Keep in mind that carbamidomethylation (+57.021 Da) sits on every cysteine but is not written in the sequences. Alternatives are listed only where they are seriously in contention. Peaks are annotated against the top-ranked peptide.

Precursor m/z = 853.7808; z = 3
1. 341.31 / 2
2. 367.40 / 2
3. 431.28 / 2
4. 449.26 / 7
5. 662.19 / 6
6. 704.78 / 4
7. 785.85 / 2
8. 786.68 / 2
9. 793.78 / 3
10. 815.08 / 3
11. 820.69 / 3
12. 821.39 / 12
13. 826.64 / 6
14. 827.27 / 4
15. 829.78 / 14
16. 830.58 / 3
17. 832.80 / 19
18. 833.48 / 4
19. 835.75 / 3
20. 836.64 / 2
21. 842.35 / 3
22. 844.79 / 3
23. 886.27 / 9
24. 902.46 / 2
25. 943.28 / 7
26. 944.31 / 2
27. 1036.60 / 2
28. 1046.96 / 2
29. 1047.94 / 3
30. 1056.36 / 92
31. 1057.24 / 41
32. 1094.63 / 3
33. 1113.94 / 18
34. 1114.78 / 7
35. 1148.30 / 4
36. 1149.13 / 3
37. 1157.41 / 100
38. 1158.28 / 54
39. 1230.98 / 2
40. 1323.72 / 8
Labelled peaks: 341.31 y3, 431.28 b4-H2O, 449.26 b4, 662.19 y12++, 785.85 y14++, 829.78 y15++, 842.35 y8, 886.27 y16++ or b16-H2O++, 902.46 b8, 943.28 y17++, 1036.60 b19++, 1056.36 y19++, 1113.94 y20++, 1148.30 y21-H2O++, 1157.41 y21++
Best match: VM[Oxidation]SDPENLSTFINRPALAVFPPK (secure, 99%)
Bonds covered: 10 of 22
Precursor neutral mass: 2558.321 Da

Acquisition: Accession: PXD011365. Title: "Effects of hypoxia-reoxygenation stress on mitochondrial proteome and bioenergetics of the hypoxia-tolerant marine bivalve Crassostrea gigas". The sample material stems from Magallana gigas. Recorded for this sample: material: gill mitochondria; extract: phosphoprotein-enriched mitochondrial proteins. Proteins were proteolysed with trypsin. Tandem mass spectra were obtained by CID. Expect fragment mass errors of up to 0.5 m/z.